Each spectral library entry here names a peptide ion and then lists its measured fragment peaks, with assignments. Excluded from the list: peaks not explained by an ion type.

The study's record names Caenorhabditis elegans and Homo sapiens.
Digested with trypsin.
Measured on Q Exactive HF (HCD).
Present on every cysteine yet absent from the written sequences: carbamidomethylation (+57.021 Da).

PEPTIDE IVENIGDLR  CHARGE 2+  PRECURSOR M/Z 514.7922
(72.0815 38) = imm V
(84.0449 9) = imm E-H2O
(86.0970 100) = imm L/I
(102.0555 7) = imm E
(143.1181 9) = int IG-CO
(158.0932 6) = y1-NH3
(171.1127 6) = int IG
(175.1191 37) = y1
(185.1649 52) = a2
(201.1234 7) = int VE-CO
(213.1597 19) = b2
(229.1182 6) = int VE
(288.2030 51) = y2
(458.2493 9) = y8++
(460.2531 10) = y4
(573.3353 5) = y5
(687.3805 15) = y6
(816.4210 30) = y7
(915.4890 8) = y8
Match confidence: 99%

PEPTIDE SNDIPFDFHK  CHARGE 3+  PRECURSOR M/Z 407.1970
(86.0971 100) = imm L/I
(88.0398 4) = imm D
(110.0718 24) = imm H
(120.0811 33) = imm F
(129.1025 18) = y1-H2O
(130.0865 13) = y1-NH3
(147.1130 22) = y1
(202.0836 5) = b2
(284.1699 4) = y2
(317.1098 4) = b3
(395.6975 7) = y6++
(693.3374 5) = y5
(790.3920 5) = y6
Match confidence: 99%